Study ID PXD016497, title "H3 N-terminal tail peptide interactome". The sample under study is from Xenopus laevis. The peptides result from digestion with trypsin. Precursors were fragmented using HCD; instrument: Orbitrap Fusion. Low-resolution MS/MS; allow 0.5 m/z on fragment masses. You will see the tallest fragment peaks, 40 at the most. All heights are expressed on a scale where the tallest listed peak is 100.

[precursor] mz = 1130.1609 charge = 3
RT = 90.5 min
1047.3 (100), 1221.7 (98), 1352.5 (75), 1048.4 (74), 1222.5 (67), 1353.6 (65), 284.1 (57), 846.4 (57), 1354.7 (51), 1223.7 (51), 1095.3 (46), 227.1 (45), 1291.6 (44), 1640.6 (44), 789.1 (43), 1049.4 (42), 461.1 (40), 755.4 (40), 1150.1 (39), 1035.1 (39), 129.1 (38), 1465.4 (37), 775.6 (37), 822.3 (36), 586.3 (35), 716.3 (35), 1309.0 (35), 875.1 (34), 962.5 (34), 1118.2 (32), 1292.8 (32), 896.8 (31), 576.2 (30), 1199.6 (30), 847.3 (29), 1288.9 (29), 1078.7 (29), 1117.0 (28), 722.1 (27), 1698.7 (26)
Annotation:
461.1	y3
576.2	y4
962.5	y8
846.4	y15++
875.1	y16++
716.3	b6
1047.3	b9
1291.6	b11
1640.6	b14
129.1	y1-H2O
1048.4	b9 M+1
1292.8	b11 M+1
Interpretation: MRSEPDESDPFSFDGPE(-18.01)IM(+15.99)GCTGCLIDWKK (very weak, 20%); alternatively MRSEPDESDPFSFDGPEIM(+15.99)GCT(-18.01)GCLIDWKK (very weak, 15%)
Neutral mass: 3387.461 Da